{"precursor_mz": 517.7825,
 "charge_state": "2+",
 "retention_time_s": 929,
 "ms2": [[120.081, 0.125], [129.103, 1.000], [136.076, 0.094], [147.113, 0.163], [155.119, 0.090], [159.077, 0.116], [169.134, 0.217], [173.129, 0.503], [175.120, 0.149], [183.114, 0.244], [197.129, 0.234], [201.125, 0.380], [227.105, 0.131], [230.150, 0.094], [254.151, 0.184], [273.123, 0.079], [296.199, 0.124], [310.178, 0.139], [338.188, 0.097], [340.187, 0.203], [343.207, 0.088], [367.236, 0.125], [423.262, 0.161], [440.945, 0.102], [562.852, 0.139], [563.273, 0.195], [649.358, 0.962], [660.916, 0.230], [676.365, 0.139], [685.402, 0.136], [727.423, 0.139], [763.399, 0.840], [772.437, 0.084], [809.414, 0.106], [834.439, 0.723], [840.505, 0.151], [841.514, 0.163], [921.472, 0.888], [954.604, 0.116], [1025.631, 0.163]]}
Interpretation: LSANPELYK
Posterior probability: 99%
Modifications: none | Theoretical neutral mass: 1033.5444 Da | Mass error: +5.8 ppm | Explained intensity: 68% | Backbone bonds with an ion: 7 of 8 | Protein match: DUF4264 domain-containing protein (DEACI_1937, A0A8S0VWV7) | Taxon: Acididesulfobacillus acetoxydans | Measured neutral mass: 1033.550 Da
Peaks accounted for: y1-H2O (129.103); y5 (649.358); y8 (921.472); y6 (763.399); y7 (834.439); a2 (173.129); b2 (201.125); b2-H2O (183.114); int PEL (340.187); b3-H2O (254.151); y1 (147.113); y3 (423.262); y2 (310.178); int PE (227.105); int SA (159.077); Y immonium (136.076); int SAN (273.123)

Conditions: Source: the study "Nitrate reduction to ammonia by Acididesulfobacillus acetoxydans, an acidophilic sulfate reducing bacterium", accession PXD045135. Organism(s): Acididesulfobacillus acetoxydans. Peptides were produced with trypsin as the protease. MS2 spectra: HCD, acquired on Orbitrap Exploris 480.